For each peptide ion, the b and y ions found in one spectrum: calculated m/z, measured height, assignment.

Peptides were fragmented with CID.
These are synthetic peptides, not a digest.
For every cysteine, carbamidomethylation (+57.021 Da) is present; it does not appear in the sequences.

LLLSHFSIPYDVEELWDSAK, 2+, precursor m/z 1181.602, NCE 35
- 420.209 (1) (y4)
- 564.350 (3) (b5)
- 606.288 (3) (y5)
- 693.377 (2) (b12++)
- 711.419 (10) (b6)
- 719.372 (3) (y6)
- 798.451 (11) (b7)
- 848.415 (4) (y7)
- 911.535 (30) (b8)
- 968.460 (5) (y16++)
- 972.001 (1) (b16++)
- 977.457 (3) (y8)
- 1011.976 (4) (y17++)
- 1068.518 (6) (y18++)
- 1076.526 (10) (y9)
- 1125.060 (3) (y19++)
- 1171.651 (2) (b10)
- 1191.553 (2) (y10)
- 1286.678 (6) (b11)
- 1354.616 (2) (y11)
- 1385.746 (3) (b12)
- 1451.669 (100) (y12)
- 1514.789 (2) (b13)
- 1564.753 (8) (y13)
- 1643.832 (2) (b14)
- 1651.785 (19) (y14)
- 1756.916 (5) (b15)
- 1798.853 (11) (y15)
- 1935.912 (1) (y16)
- 1942.995 (2) (b16)

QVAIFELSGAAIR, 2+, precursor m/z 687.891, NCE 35
- 228.134 (6) (b2)
- 288.203 (9) (y2)
- 299.171 (10) (b3)
- 359.240 (15) (y3)
- 412.255 (11) (b4)
- 430.277 (10) (y4)
- 482.267 (2) (y9++)
- 487.299 (46) (y5)
- 538.809 (4) (y10++)
- 559.324 (6) (b5)
- 574.331 (47) (y6)
- 623.861 (2) (y12++)
- 801.451 (12) (b7)
- 816.457 (35) (y8)
- 888.483 (16) (b8)
- 945.504 (5) (b9)
- 963.526 (100) (y9)
- 1016.541 (8) (b10)
- 1076.610 (16) (y10)
- 1087.578 (7) (b11)
- 1147.647 (34) (y11)
- 1200.662 (8) (b12)

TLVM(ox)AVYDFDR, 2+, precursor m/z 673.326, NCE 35
- 215.139 (9) (b2)
- 290.146 (4) (y2)
- 314.207 (8) (b3)
- 437.214 (11) (y3)
- 443.209 (3) (y7++)
- 461.243 (13) (b4)
- 516.726 (7) (y8++)
- 532.280 (14) (b5)
- 552.241 (26) (y4)
- 566.261 (100) (y9++)
- 622.803 (3) (y10++)
- 631.348 (33) (b6)
- 715.305 (82) (y5)
- 794.412 (11) (b7)
- 814.373 (34) (y6)
- 885.410 (49) (y7)
- 909.439 (5) (b8)
- 1032.446 (42) (y8)
- 1056.507 (3) (b9)
- 1131.514 (18) (y9)
- 1171.534 (3) (b10)

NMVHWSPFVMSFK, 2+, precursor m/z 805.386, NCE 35
- 246.091 (5) (b2)
- 294.181 (5) (y2)
- 345.159 (11) (b3)
- 378.168 (2) (b6++)
- 381.213 (6) (y3)
- 471.741 (3) (y8++)
- 482.218 (28) (b4)
- 500.229 (5) (b8++)
- 512.254 (11) (y4)
- 549.763 (3) (b9++)
- 564.781 (3) (y9++)
- 611.322 (6) (y5)
- 615.283 (6) (b10++)
- 633.310 (98) (y10++)
- 658.799 (9) (b11++)
- 668.297 (43) (b5)
- 682.845 (54) (y11++)
- 732.334 (11) (b12++)
- 748.365 (14) (y12++)
- 755.329 (26) (b6)
- 758.391 (6) (y6)
- 852.382 (5) (b7)
- 855.443 (35) (y7)
- 942.475 (92) (y8)
- 999.451 (6) (b8)
- 1098.519 (11) (b9)
- 1128.555 (100) (y9)
- 1229.559 (8) (b10)
- 1265.614 (49) (y10)
- 1316.591 (6) (b11)
- 1364.682 (6) (y11)
- 1463.660 (6) (b12)

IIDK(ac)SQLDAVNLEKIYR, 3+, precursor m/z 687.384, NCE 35
- 227.175 (2) (b2)
- 468.269 (1) (y7++)
- 512.308 (1) (b4)
- 553.322 (2) (y9++)
- 610.835 (3) (y10++)
- 667.377 (2) (y11++)
- 731.407 (4) (y12++)
- 774.923 (10) (y13++)
- 859.975 (3) (y14++)
- 917.489 (100) (y15++)
- 974.031 (6) (y16++)

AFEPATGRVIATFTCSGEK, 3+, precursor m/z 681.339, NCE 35
- 219.113 (8) (b2)
- 348.155 (11) (b3)
- 414.681 (2) (y7++)
- 420.209 (3) (y4)
- 465.246 (3) (b9++)
- 500.724 (2) (y9++)
- 516.245 (1) (b5)
- 521.788 (7) (b10++)
- 557.306 (7) (b11++)
- 580.240 (5) (y5)
- 607.830 (5) (b12++)
- 617.293 (4) (b6)
- 713.361 (5) (y13++)
- 731.888 (3) (b14++)
- 763.885 (3) (y14++)
- 799.404 (2) (y15++)
- 811.903 (2) (b15++)
- 828.356 (6) (y7)
- 830.416 (1) (b8)
- 847.930 (100) (y16++)
- 883.930 (1) (b17++)
- 912.451 (26) (y17++)
- 929.403 (8) (y8)
- 948.451 (3) (b18++)
- 1000.440 (6) (y9)
- 1042.568 (2) (b10)
- 1113.525 (1) (y10)

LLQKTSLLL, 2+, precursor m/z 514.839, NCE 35
- 227.175 (37) (b2)
- 242.168 (3) (b4++)
- 245.186 (16) (y2)
- 355.234 (18) (b3)
- 358.270 (3) (y3)
- 392.750 (13) (b7++)
- 401.755 (28) (y7++)
- 445.302 (2) (y4)
- 449.292 (69) (b8++)
- 458.297 (13) (y8++)
- 483.329 (10) (b4)
- 546.350 (4) (y5)
- 584.377 (2) (b5)
- 671.409 (10) (b6)
- 674.445 (28) (y6)
- 784.493 (41) (b7)
- 802.503 (100) (y7)
- 897.577 (46) (b8)
- 915.587 (2) (y8)

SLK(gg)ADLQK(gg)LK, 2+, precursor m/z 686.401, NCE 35
- 260.197 (3) (y2)
- 443.261 (34) (b3)
- 502.335 (10) (y3)
- 514.298 (10) (b4)
- 586.343 (100) (y8++)
- 613.349 (5) (b9++)
- 629.325 (39) (b5)
- 630.393 (13) (y4)
- 642.885 (4) (y9++)
- 742.409 (5) (b6)
- 743.477 (18) (y5)
- 858.504 (27) (y6)
- 870.468 (5) (b7)
- 929.541 (62) (y7)
- 1112.606 (4) (b8)
- 1171.679 (4) (y8)
- 1225.690 (9) (b9)

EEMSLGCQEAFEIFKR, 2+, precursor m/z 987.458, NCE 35
- 450.282 (21) (y3)
- 563.366 (19) (y4)
- 647.271 (2) (b6)
- 664.327 (7) (y10++)
- 692.409 (35) (y5)
- 749.380 (16) (y12++)
- 792.896 (51) (y13++)
- 807.301 (5) (b7)
- 839.477 (35) (y6)
- 858.416 (60) (y14++)
- 900.403 (7) (b15++)
- 910.515 (42) (y7)
- 922.937 (19) (y15++)
- 935.360 (7) (b8)
- 1039.557 (26) (y8)
- 1064.402 (5) (b9)
- 1135.439 (7) (b10)
- 1167.616 (35) (y9)
- 1282.508 (7) (b11)
- 1327.646 (30) (y10)
- 1384.668 (100) (y11)
- 1411.550 (7) (b12)
- 1497.752 (14) (y12)
- 1524.635 (5) (b13)
- 1584.784 (9) (y13)
- 1715.824 (5) (y14)
- 1799.798 (5) (b15)